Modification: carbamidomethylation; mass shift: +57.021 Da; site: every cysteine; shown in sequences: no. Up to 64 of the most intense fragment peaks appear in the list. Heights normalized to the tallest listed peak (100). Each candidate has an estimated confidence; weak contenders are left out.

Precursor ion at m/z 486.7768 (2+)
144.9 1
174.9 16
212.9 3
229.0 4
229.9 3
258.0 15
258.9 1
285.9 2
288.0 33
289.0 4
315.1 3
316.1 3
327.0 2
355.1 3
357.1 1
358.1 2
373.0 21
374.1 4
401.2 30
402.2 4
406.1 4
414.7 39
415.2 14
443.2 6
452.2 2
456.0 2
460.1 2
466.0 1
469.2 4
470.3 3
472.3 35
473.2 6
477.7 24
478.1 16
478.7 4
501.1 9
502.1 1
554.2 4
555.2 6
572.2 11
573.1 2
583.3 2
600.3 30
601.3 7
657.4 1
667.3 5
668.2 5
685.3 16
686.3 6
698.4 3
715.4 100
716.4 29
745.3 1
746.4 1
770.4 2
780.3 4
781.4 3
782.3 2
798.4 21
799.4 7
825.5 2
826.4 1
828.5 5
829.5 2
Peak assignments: 174.9 (y1) | 258.0 (b3) | 288.0 (y2) | 355.1 (b4-H2O) | 373.0 (b4) | 374.1 (b4 iso1) | 401.2 (y3) | 402.2 (y3 iso1) | 414.7 (y7++) | 443.2 (y8++) | 472.3 (y4) | 477.7 (precursor-H2O++) | 501.1 (b5) | 502.1 (b5 iso1) | 554.2 (b6-H2O) | 555.2 (b6-NH3) | 572.2 (b6) | 573.1 (b6 iso1) | 583.3 (y5-NH3) | 600.3 (y5) | 601.3 (y5 iso1) | 667.3 (b7-H2O) | 685.3 (b7) | 686.3 (b7 iso1) | 698.4 (y6-NH3) | 715.4 (y6) | 716.4 (y6 iso1) | 780.3 (b8-H2O) | 798.4 (b8) | 799.4 (b8 iso1) | 828.5 (y7) | 829.5 (y7 iso1)
Proposed sequence: SGIDQALIR
ID confidence: very high
PTMs: none | Molecular formula: C41H73N13O14 | Monoisotopic mass: 971.5400 Da | Bond coverage: 8 of 8 | Precursor neutral mass: 971.539 Da

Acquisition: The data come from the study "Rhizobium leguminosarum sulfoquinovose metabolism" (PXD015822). Sample from Rhizobium cf. leguminosarum. Experimental condition: material: whole cell lysate; treatment: sulfoquinovose. Proteins were subjected to digestion with trypsin. Acquisition: CID on LTQ Orbitrap Elite. Fragments were measured at unit resolution, so match them within 0.5 m/z.